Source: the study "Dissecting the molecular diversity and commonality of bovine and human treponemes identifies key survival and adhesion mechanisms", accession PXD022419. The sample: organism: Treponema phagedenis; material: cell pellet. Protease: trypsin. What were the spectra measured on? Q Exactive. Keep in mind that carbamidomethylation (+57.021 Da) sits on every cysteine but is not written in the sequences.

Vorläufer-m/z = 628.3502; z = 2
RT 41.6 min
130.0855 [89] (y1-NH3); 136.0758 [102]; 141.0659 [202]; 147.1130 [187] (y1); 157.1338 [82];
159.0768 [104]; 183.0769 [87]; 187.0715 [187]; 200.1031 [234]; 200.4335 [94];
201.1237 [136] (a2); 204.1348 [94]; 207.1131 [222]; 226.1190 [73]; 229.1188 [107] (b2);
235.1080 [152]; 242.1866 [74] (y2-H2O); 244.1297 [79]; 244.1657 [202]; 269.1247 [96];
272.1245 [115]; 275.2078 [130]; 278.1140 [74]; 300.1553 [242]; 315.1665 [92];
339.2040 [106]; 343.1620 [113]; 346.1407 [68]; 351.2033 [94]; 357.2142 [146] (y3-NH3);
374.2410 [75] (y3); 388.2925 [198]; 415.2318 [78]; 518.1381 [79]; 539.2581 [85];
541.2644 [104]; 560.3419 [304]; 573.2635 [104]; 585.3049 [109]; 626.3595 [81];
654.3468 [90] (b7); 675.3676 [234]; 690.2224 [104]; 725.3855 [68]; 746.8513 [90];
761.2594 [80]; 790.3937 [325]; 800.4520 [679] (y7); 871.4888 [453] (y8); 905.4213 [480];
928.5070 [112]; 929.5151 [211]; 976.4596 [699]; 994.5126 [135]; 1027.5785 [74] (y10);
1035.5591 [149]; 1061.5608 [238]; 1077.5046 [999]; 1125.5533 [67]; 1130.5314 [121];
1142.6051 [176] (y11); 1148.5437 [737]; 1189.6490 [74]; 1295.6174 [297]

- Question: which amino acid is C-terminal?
  Lysine, written K.

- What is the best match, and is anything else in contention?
  LN(+0.98)GVAPTVENIK 99%